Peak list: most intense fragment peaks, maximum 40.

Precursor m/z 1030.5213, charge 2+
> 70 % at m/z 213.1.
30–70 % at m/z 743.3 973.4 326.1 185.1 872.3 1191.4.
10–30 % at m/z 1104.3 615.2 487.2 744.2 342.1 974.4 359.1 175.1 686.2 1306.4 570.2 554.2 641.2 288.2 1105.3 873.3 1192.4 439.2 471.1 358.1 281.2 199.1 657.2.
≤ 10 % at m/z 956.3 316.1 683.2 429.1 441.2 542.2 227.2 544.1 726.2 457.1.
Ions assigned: 213.1 b2 | 743.3 y7 | 973.4 y9 | 326.1 b3 | 185.1 a2 | 872.3 y8 | 1191.4 y11 | 1104.3 y10 | 615.2 y5 | 487.2 y4 | 744.2 y7 isotope | 342.1 y3-NH3 | 974.4 y9 isotope | 359.1 y3 | 175.1 y1 | 686.2 y6 | 1306.4 y12 | 554.2 b5 | 288.2 y2 | 1105.3 y10 isotope | 873.3 y8 isotope | 1192.4 y11 isotope | 439.2 b4 | 956.3 b9 | 683.2 b6 | 726.2 y7-NH3 or a7
Interpretation: IVILDEADSMTEGAQQALR, 99%
Mass error: +1.2 ppm
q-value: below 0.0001
Neutral mass: 2059.028 Da

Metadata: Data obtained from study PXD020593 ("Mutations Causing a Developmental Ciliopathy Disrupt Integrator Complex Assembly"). The study's record names Drosophila melanogaster and Homo sapiens. Enzyme used for proteolysis: trypsin. Run on Orbitrap Fusion. Low-resolution MS/MS; allow 0.5 m/z on fragment masses.